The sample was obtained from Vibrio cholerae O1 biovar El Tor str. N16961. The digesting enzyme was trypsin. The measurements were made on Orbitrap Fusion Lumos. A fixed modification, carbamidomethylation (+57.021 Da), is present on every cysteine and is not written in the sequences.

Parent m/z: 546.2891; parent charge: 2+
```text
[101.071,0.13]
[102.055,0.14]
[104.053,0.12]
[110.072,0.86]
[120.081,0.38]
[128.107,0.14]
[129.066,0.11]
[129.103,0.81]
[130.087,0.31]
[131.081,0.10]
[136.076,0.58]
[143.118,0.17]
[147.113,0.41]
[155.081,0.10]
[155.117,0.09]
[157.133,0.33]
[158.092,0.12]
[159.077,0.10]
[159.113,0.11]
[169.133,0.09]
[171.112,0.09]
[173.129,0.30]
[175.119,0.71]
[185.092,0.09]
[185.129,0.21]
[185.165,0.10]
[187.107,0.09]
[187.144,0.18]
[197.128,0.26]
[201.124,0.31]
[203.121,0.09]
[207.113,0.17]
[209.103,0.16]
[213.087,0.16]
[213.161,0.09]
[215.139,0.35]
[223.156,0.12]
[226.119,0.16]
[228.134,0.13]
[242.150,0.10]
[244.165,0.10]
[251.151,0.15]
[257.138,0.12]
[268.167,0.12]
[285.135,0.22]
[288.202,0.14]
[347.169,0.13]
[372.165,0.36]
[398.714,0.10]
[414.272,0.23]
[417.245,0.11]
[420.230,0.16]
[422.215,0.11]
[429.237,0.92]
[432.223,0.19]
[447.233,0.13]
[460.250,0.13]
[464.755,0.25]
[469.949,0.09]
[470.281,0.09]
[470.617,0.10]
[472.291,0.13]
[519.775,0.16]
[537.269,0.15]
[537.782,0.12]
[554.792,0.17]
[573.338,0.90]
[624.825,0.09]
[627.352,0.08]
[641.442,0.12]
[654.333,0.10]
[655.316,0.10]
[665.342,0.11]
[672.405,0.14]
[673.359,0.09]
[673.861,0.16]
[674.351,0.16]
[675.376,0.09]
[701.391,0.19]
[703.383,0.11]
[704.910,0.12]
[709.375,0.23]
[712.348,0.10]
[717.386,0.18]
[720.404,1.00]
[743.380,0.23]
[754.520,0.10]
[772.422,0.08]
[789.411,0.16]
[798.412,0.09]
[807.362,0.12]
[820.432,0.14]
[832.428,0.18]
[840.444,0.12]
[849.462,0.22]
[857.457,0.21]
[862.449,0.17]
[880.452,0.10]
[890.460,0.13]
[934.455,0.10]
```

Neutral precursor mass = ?
1090.564 Da, found by subtracting 1.00728 from the m/z and multiplying the difference by 2.

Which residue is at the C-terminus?
The residue is arginine (R).

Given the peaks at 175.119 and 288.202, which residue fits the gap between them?
Here the gap is 113.083, a match for leucine or isoleucine (L/I) with its residue mass of 113.084.

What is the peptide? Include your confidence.
1) YAHFTSPIR (highly likely, 90%)

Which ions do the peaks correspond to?
110.072,imm. H
120.081,imm. F
136.076,imm. Y
158.092,y1-NH3
175.119,y1
207.113,a2
228.134,y4-NH3²⁺
288.202,y2
372.165,b3
420.230,y7-H2O²⁺
429.237,y7²⁺
464.755,y8²⁺
472.291,y4
537.269,parent-H2O²⁺
537.782,parent-NH3²⁺
573.338,y5
703.383,y6-NH3
720.404,y6
840.444,y7-NH3
857.457,y7

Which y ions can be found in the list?
y1, y2, y4, y5, y6, y7 and y8.